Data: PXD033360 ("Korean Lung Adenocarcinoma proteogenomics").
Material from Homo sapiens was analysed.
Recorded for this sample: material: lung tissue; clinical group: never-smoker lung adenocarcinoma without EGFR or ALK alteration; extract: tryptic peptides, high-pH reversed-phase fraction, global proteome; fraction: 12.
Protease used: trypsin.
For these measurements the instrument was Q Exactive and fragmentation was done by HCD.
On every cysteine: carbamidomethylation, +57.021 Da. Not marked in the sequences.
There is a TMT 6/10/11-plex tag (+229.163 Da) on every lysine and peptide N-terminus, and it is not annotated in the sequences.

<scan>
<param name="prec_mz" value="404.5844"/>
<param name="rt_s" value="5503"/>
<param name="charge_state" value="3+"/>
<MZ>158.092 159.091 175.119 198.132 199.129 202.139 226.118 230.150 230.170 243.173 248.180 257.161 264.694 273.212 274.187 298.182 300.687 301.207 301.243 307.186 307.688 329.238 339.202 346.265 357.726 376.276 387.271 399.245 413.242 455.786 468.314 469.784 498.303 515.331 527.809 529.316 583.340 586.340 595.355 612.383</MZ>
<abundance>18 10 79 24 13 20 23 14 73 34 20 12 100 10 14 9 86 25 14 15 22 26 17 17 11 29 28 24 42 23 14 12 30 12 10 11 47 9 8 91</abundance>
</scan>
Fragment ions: y(1) = 175.119, y(2) = 274.187, y(3) = 387.271, y(4) = 515.331, y(5) = 612.383, b(1) = 329.238, b(2)++ = 243.173, b(3)++ = 300.687, b(5)++ = 413.242, b(6)++ = 469.784, y(1)-NH3 = 158.092, y(2)-NH3 = 257.161, y(4)-NH3 = 498.303, y(5)-NH3 = 595.355, y(5)-NH3++ = 298.182, b(2)-NH3 = 468.314, b(3)-NH3 = 583.340, a(1) = 301.243, int. PQ = 226.118, int. PQL = 339.202, whole tag = 230.170
Rank 1: VRDPQLVR
Estimated probability: 0.99
Mods: only the fixed ones | Elemental formula: C50[13C]4H95N16[15N]O14 | Calculated mass: 1210.7349 Da | Matched intensity: 63% | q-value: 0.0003 | Species: Homo sapiens | Measured neutral mass: 1210.731 Da